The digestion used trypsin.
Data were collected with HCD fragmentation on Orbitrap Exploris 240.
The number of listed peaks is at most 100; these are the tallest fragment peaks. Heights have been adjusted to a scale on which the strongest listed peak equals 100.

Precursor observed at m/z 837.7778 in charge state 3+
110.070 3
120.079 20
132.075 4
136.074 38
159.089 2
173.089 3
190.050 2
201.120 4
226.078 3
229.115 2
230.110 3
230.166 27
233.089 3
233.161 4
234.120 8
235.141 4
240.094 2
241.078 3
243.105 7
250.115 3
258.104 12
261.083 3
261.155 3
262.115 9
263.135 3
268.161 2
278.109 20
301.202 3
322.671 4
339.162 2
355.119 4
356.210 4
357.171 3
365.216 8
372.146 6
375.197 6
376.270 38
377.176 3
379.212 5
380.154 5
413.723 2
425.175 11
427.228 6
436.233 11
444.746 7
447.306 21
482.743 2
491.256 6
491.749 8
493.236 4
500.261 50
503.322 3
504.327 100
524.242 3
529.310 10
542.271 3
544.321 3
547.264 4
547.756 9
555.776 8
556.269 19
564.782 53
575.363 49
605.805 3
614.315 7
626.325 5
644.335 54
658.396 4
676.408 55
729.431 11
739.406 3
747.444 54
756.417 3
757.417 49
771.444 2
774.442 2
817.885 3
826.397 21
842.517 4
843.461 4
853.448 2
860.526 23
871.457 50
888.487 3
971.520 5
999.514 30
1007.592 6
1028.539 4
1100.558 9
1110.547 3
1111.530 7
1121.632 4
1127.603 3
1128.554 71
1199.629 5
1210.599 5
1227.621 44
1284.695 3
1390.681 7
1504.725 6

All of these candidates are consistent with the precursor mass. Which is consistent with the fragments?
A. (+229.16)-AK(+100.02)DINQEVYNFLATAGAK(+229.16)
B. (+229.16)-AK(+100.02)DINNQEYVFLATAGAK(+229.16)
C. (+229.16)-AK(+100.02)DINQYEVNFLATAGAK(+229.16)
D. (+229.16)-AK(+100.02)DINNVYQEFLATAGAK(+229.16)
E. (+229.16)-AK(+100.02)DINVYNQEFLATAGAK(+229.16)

A, which is (+229.16)-AK(+100.02)DINQEVYNFLATAGAK(+229.16). The b and y ions that match come to 27 for A, 18 for B, 22 for C, 18 for D and 18 for E.

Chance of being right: 90%
Ion assignments:
y1 376.270
y2 447.306
y3 504.327
y4 575.363
y5 676.408
y6 747.444
y7 860.526
y8 1007.592
y9 1121.632
y10 1284.695
b1 301.202
b2 529.310
b3 644.335
b3++ 322.671
b4 757.417
b4++ 379.212
b5 871.457
b5++ 436.233
b6 999.514
b6++ 500.261
b7 1128.554
b7++ 564.782
b8 1227.621
b8++ 614.315
b9 1390.681
b10 1504.725
b11++ 826.397
y5-H2O 658.396
y6-H2O 729.431
y7-H2O 842.517
b3-H2O 626.325
b4-H2O 739.406
b5-H2O 853.448
b5-H2O++ 427.228
b6-H2O++ 491.256
b6-NH3++ 491.749
b7-H2O 1110.547
b7-NH3 1111.530
b7-H2O++ 555.776
b7-NH3++ 556.269
b8-NH3 1210.599
b8-NH3++ 605.805
b11-NH3++ 817.885
a5 843.461
a6 971.520
a7 1100.558
a8 1199.629
internal-AT 173.089
internal-DI-CO 201.120
internal-DI 229.115
internal-TAG 230.110
internal-FL-CO 233.161
internal-NF-CO 234.120
internal-VY-CO 235.141
internal-QE-H2O 240.094
internal-NQ 243.105
internal-YN-CO 250.115
internal-QE 258.104
internal-FL 261.155
internal-NF 262.115
internal-VY 263.135
internal-YN 278.109
internal-QEV-H2O 339.162
internal-QEV 357.171
internal-NQE 372.146
internal-NFL 375.197
internal-VYN 377.176
internal-YNF 425.175
internal-VYNF 524.242
Imm-F 120.079
Imm-Y 136.074
whole tag 230.166